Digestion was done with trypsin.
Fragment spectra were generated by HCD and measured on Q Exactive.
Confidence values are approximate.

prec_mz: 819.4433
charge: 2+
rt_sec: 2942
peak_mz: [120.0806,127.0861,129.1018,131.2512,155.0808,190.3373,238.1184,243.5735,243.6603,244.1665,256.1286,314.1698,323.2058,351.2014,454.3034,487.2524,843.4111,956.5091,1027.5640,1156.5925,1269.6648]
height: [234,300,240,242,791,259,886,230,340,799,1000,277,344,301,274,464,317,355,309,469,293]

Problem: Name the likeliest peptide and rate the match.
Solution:
  GPTLLEALDQINEPK (prob. 99%)

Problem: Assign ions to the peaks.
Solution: 127.09: a2; 129.10: y1-H2O; 155.08: b2; 238.12: b3-H2O; 244.17: y2; 256.13: b3; 314.17: int(LEA); 351.20: b4-H2O; 487.25: y4; 843.41: y7; 956.51: y8; 1156.59: y10; 1269.66: y11

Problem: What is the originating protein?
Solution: Elongation factor 1-alpha 1 (A1, P0DH99), residues 213 to 227 (not unique: other genes encoding it, 3).

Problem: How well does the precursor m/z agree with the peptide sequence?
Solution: Error +3.0 ppm vs. calculated m/z 819.4409.